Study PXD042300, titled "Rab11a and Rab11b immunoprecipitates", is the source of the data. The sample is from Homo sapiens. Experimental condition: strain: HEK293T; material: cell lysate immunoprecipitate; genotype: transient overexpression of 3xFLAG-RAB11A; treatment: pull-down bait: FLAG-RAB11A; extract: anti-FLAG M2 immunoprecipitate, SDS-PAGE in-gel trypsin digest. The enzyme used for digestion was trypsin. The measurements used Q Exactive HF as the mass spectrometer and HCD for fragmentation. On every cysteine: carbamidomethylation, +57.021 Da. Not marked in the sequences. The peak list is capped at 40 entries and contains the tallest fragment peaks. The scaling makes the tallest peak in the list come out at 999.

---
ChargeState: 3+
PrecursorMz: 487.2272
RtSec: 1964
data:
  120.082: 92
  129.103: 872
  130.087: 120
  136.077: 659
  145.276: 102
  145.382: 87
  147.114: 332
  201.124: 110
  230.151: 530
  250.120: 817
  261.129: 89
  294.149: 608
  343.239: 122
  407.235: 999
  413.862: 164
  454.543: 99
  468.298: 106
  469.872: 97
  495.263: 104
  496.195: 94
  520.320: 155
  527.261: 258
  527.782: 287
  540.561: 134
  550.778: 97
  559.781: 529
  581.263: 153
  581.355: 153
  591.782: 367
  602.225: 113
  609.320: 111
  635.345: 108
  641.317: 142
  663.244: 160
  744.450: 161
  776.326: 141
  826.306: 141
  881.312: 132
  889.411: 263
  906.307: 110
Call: NYERDM[Oxidation]DIIM[Oxidation]K
ID confidence: 99%
Monoisotopic mass: 1458.6483 Da
Precursor error: +7.8 ppm
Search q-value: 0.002
Protein: Serine/threonine-protein kinase RIO1 (RIOK1, Q9BRS2)
Residues: 439-449
Species: Homo sapiens
Neutral mass: 1458.660 Da
Order not fixed by the main ion series: N1-Y2, R4-M6
Peak assignments: {"407.235": "y3", "129.103": "y1-H2O", "250.120": "a2", "136.077": "imm(Y)", "294.149": "y2", "230.151": "y2-CH4SO", "559.781": "y9-CH4SO²⁺", "591.782": "y9²⁺", "147.114": "y1", "527.261": "y8²⁺", "520.320": "y4", "343.239": "y3-CH4SO", "130.087": "y1-NH3", "635.345": "y5", "495.263": "y8-CH4SO²⁺", "261.129": "int. IM[Oxidation]"}